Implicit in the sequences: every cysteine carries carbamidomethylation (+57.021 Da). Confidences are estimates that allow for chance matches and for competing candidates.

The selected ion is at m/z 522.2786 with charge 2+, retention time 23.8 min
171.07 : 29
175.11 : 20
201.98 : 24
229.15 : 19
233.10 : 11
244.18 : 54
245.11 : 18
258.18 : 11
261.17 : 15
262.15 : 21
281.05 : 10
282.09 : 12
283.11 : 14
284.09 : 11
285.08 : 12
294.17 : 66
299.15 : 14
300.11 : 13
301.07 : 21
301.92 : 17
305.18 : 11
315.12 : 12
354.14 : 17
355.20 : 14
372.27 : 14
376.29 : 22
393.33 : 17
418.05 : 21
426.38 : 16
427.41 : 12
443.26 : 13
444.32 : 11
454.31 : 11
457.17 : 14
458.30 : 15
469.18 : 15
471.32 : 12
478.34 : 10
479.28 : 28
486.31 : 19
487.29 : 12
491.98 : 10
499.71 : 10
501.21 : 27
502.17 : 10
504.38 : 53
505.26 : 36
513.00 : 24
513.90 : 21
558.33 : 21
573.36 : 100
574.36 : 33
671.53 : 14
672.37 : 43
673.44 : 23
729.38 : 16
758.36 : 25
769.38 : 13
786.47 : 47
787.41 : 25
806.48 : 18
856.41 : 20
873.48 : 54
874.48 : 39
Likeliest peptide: GLSNVSNGAPK (99%)
Modified residues: none | Molecular formula: C43H74N14O16 | Calculated mass: 1042.5407 Da | Precursor error: +1.8 ppm | Share of listed intensity explained: 42% | Cleavages seen: 7 of 10 | Termini: one end was not made by the enzyme | Order not shown by the fragments: G1-L2, N7-G8, P10-K11
Fragment ions: [(244.18, "y2"), (315.12, "y3"), (486.31, "y5"), (573.36, "y6"), (672.37, "y7"), (786.47, "y8"), (873.48, "y9"), (171.07, "b2"), (258.18, "b3"), (471.32, "b5"), (558.33, "b6"), (729.38, "b8"), (769.38, "y8-17"), (856.41, "y9-17"), (454.31, "b5-17"), (372.27, "y4 or b4"), (574.36, "y6 iso1"), (673.44, "y7 iso1"), (787.41, "y8 iso1"), (874.48, "y9 iso1")]

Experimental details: Pooled cell aggregates bead-beaten, 30 kDa filter washed, FASP with DTT/iodoacetamide and trypsin; nanoLC C18 30 min gradient, Orbitrap Fusion Lumos positive ESI data-dependent acquisition, label-free. Sample details: organism: enrichment culture (Acetobacterium wieringae and Comamonas sp.); material: cells; medium: H2/bicarbonate minimal medium; treatment: isoprene; time: 10 days. The proteins underwent trypsin digestion. Instrument = Orbitrap Fusion Lumos; fragmentation = HCD. Fragment m/z values are accurate only to about 0.5.